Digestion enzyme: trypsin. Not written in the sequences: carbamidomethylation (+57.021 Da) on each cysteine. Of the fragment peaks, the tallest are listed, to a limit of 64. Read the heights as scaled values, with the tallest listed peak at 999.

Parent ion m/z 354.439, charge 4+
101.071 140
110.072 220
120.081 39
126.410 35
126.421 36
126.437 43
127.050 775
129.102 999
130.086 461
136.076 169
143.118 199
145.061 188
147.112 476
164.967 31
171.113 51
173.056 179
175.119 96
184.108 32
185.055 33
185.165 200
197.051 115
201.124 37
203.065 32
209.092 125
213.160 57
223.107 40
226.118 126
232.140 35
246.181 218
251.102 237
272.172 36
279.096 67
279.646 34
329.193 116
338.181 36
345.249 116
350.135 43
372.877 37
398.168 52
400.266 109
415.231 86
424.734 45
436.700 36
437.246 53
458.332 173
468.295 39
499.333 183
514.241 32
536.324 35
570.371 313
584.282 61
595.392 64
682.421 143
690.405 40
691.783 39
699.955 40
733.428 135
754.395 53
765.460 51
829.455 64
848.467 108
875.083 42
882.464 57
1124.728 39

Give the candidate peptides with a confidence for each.
1. GDDKGLM[Oxidation]SHLVVK (99%)

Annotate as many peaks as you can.
immonium H = 110.072, y1-H2O = 129.102, y1-NH3 = 130.086, a2 = 145.061, y1 = 147.112, b2 = 173.056, y2 = 246.181, SHL internal = 338.181, y3 = 345.249, b4-H2O = 398.168, y7++ = 415.231, SHLV internal = 437.246, y4 = 458.332, y5 = 595.392, y6 = 682.421, y7-CH4SO = 765.460, y7 = 829.455

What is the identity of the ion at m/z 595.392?
It is y5 at m/z 595.392: the last 5 residues (HLVVK), charge 1+.

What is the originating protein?
Thioredoxin reductase (SMACR_01623, A0A8S9A557), residues 216 to 228.

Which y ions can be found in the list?
y1, y2, y3, y4, y5, y6 and y7.

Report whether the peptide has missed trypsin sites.
Missed cleavage count: 1; located after K4.